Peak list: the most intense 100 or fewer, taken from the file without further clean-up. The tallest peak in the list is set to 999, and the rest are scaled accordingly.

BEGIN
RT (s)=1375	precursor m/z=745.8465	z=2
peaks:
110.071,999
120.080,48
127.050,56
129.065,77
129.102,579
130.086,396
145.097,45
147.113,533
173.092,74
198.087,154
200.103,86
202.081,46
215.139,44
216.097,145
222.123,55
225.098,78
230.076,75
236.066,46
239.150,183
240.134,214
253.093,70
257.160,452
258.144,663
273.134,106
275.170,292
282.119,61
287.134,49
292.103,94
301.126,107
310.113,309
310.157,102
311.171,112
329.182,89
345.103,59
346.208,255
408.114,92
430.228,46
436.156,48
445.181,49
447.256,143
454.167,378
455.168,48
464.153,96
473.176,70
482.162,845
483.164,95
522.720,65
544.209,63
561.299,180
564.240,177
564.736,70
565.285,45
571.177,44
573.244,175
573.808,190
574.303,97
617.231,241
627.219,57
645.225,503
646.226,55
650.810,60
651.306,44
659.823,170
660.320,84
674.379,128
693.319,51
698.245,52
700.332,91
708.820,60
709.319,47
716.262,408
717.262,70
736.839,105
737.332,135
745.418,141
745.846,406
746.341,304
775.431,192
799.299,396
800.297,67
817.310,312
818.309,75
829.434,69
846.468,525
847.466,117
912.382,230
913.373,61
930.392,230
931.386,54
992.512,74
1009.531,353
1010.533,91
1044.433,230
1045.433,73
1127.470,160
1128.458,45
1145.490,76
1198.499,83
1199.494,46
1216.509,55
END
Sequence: [Carbamidomethyl]-DGDHYATLNTAQK
Confidence in the match: fairly high
Calculated monoisotopic mass: 1489.6797 Da | Mass error: -0.9 ppm | Precursor neutral mass: 1489.678 Da | Residues whose order the peaks leave open: none
Interpreted peaks: 147.11 y1, 275.17 y2, 346.21 y3, 447.26 y4, 561.30 y5, 674.38 y6, 775.43 y7, 846.47 y8, 1009.53 y9, 659.82 y12^2+, 230.08 b2, 345.10 b3, 482.16 b4, 645.23 b5, 716.26 b6, 817.31 b7, 930.39 b8, 1044.43 b9, 522.72 b9^2+, 1145.49 b10, 573.24 b10^2+, 1216.51 b11, 129.10 y1-H2O, 130.09 y1-NH3, 257.16 y2-H2O, 258.14 y2-NH3, 329.18 y3-NH3, 430.23 y4-NH3, 829.43 y8-NH3, 992.51 y9-NH3, 565.29 y10-NH3^2+, 650.81 y12-H2O^2+, 464.15 b4-H2O, 627.22 b5-H2O, 698.25 b6-H2O, 799.30 b7-H2O, 912.38 b8-H2O, 1127.47 b10-H2O, 1128.46 b10-NH3, 564.24 b10-H2O^2+, 1198.50 b11-H2O, 202.08 a2, 454.17 a4, 617.23 a5, 736.84 p-H2O^2+, 737.33 p-NH3^2+, 745.85 p^2+, 145.10 internal-AT-CO, 173.09 internal-AT, 198.09 internal-NT-H2O, 200.10 internal-AQ, 215.14 internal-TL, 216.10 internal-NT, 225.10 internal-DH-CO, 253.09 internal-DH, 273.13 internal-HY-CO, 287.13 internal-NTA, 301.13 internal-HY, 310.11 internal-GDH, 473.18 internal-GDHY, 110.07 H immonium, 455.17 a4 isotope, 483.16 b4 isotope, 564.74 b10-H2O^2+ isotope, 646.23 b5 isotope, 660.32 y12^2+ isotope, 717.26 b6 isotope, 746.34 p^2+ isotope, 800.30 b7-H2O isotope, 818.31 b7 isotope, 847.47 y8 isotope, 1010.53 y9 isotope, 1045.43 b9 isotope, 1199.49 b11-H2O isotope

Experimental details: Sample source (organism): Escherichia coli. Protease for the digest: trypsin. MS instrument: Q Exactive | fragmentation: HCD.